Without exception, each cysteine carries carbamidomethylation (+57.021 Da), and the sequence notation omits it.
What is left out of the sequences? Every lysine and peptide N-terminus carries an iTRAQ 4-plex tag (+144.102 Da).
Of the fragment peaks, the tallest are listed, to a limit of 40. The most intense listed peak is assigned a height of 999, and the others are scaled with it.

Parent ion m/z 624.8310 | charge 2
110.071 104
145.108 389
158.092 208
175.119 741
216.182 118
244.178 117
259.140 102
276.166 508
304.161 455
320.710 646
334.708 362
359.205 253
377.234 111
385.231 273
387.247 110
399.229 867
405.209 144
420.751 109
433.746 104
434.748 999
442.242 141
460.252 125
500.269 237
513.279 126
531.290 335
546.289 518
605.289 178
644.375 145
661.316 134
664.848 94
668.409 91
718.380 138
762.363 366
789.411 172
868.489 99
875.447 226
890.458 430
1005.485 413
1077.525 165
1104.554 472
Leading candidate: VDTAIAEETR [confident, 99%]
Mods: only the fixed ones; Intensity explained: 42%; Bond coverage: 8 of 9; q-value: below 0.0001; Organism: Mus musculus; Residues the ladder does not order: A6-E7
Peaks accounted for: 145.108 is cleaved tag | 158.092 is y1-NH3+ | 175.119 is y1+ | 216.182 is a1+ | 244.178 is b1+ | 259.140 is y2-NH3+ | 276.166 is y2+ | 359.205 is b2+ | 405.209 is y3+ | 442.242 is b3-H2O+ | 460.252 is b3+ | 513.279 is b4-H2O+ | 531.290 is b4+ | 605.289 is y5+ | 644.375 is b5+ | 718.380 is y6+ | 789.411 is y7+ | 890.458 is y8+ | 1005.485 is y9+

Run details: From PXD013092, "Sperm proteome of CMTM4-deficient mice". Sample organism: Mus musculus. Sample conditions: material: sperm; itraq mix: Cmtm4 knockout and wild type. For digestion, trypsin was used. MS/MS acquired on Q Exactive.